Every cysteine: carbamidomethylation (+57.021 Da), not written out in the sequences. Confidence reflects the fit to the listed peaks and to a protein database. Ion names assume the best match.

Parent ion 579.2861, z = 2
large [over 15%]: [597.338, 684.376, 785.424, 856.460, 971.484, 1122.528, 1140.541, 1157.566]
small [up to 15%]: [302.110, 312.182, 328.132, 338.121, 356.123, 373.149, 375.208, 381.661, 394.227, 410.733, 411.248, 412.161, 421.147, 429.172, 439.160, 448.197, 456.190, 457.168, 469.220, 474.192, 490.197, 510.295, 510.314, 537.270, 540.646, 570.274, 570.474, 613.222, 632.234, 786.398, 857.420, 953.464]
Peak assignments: b2 = 302.110 | y2 = 312.182 | b3 = 373.149 | y3 = 411.248 | b4-H2O = 456.190 | b4 = 474.192 | y4 = 510.314 | p-H2O++ = 570.274 | y5 = 597.338 | y6 = 684.376 | y7 = 785.424 | y8 = 856.460 | y9-H2O = 953.464 | y9 = 971.484 | p = 1157.566
Putative peptide: WDATSSVVHR
Estimated probability: 99%
Modifications: none
Theoretical neutral mass: 1156.5625 Da
Precursor mass error: -4.2 ppm
Explained intensity: 65%
Bonds covered: 8 of 9
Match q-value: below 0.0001
Precursor neutral mass: 1156.558 Da
Order taken from the database: H9-R10

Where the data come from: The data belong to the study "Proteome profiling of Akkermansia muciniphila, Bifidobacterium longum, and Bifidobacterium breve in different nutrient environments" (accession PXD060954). The sample was prepared from Akkermansia muciniphila ATCC BAA-835. Experimental condition: strain: ATCC BAA-835; treatment: monoculture; medium: BHI base medium; material: cell pellet; time: 24 h. Protease for the digest: trypsin. Instrument of acquisition: timsTOF Pro.